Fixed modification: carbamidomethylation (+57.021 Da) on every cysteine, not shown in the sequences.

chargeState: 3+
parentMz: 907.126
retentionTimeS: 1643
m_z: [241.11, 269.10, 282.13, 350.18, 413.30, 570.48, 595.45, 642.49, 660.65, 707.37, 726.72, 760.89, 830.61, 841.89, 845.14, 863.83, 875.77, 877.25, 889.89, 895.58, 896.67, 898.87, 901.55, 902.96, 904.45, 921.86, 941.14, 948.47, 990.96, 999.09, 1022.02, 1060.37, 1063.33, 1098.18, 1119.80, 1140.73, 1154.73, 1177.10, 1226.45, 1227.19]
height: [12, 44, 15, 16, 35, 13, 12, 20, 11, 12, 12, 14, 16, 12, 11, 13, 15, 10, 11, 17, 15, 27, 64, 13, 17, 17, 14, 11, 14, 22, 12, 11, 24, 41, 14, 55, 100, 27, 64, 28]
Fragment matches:
| m/z | ion |
|---|---|
| 241.11 | a2 |
| 269.10 | b2 |
| 350.18 | b3-H2O |
| 413.30 | b7++ |
| 595.45 | b5 |
| 642.49 | y6 |
| 707.37 | b6-NH3 or b12-H2O++ |
| 841.89 | y15++ |
| 863.83 | b15++ |
| 898.87 | y16++ |
| 901.55 | p-H2O+++ |
| 921.86 | b16++ |
| 948.47 | y17++ |
| 1063.33 | y19++ |
| 1119.80 | y20++ |
| 1177.10 | y21++ |
| 1226.45 | y22++ |
Proposed sequence: HMVNLETVNTYEGTHDVHALILGR
Certainty: good
Formula: C118H187N35O37S | Monoisotopic mass: 2718.3548 Da | Intensity explained: 46% | Backbone bonds with an ion: 10 of 23 | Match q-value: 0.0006 | Protein: Probable glutaryl-CoA dehydrogenase, mitochondrial (F54D5.7, Q20772) | Residues: 377-400 | Taxon: Caenorhabditis elegans | Measured neutral mass: 2718.356 Da | Order not shown by the fragments: H1-M2, E6-T7, T10-H15, V17-H18, A19-R24

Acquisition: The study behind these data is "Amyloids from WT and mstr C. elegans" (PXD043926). The sample comes from Caenorhabditis elegans. Recorded for this sample: strain: N2; genotype: wild type; material: whole worms; time: young adult; extract: amyloid enrichment (water-recovered, NaCl-precipitated insoluble fraction). The proteins had been digested by trypsin. Measured on Orbitrap Fusion Lumos (HCD). MS2 resolution: low (0.5 m/z tolerance).